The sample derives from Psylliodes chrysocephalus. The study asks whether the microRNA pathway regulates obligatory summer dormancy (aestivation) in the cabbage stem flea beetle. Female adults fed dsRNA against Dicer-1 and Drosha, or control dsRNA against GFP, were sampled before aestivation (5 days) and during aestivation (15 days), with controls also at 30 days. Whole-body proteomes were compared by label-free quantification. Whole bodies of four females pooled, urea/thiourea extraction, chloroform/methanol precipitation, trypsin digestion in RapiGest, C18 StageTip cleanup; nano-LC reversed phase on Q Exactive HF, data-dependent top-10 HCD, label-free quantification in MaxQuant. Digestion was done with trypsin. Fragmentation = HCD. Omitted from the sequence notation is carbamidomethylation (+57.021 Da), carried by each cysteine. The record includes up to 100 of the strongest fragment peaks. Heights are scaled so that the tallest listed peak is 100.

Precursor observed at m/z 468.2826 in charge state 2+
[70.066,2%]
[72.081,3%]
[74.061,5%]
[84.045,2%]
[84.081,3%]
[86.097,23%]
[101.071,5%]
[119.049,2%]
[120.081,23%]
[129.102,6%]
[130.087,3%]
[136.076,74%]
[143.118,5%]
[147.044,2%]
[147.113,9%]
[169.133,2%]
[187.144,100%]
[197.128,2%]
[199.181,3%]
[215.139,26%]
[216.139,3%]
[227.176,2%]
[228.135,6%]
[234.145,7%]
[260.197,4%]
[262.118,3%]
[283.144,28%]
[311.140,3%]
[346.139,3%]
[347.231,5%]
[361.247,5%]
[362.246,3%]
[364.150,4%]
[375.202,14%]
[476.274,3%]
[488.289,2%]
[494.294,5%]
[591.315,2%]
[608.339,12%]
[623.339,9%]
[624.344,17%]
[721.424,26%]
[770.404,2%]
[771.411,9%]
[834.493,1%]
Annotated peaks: a2 = 187.144 | y6 = 721.424 | b2 = 215.139 | imm. F = 120.081 | imm. L/I = 86.097 | int. INF = 375.202 | y5 = 608.339 | y1 = 147.113 | y2 = 234.145 | int. IN = 228.135 | y1-H2O = 129.102 | y3 = 347.231 | a1 = 74.061 | y4 = 494.294 | int. LI-CO = 199.181 | imm. K-NH3 = 84.081 | y1-NH3 = 130.087 | int. NF = 262.118 | int. LINF = 488.289 | int. LI = 227.176 | y5-NH3 = 591.315 | b2-H2O = 197.128
Best candidate: TLINFLSK
Est. probability: 0.99
Precursor error: +2.0 ppm
Intensity explained: 60%
Bond coverage: 6 of 7
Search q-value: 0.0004
Organism: Psylliodes chrysocephalus
Order not fixed by the main ion series: T1-L2
Likely interfering peptide: YFFDTLK (2+, m/z 467.24): y2 = 260.197 | b2 = 311.140 | y3 = 361.247 | y4 = 476.274 | y5 = 623.339 | y6 = 770.404